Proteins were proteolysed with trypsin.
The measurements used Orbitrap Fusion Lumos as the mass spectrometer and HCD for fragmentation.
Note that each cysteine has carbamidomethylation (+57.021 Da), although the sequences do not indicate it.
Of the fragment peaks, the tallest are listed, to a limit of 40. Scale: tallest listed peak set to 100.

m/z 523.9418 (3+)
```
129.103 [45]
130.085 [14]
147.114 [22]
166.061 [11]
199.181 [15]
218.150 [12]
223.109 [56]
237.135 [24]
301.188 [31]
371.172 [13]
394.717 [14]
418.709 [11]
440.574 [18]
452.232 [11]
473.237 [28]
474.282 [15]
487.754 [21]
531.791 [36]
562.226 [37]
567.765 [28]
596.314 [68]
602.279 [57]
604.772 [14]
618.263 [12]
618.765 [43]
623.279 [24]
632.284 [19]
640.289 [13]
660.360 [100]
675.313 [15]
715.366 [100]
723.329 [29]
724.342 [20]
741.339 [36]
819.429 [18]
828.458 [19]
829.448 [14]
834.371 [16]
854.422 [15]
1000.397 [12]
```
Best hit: SYKEN(+0.98)RELFINR
Posterior probability: 0.60
Other contenders: none of these, 0.40
Measured neutral mass: 1568.804 Da
Identified fragments: y7++ (474.282), y8++ (531.791), y9++ (596.314), y10++ (660.360), y10+++ (440.574), b5 (623.279), a2 (223.109)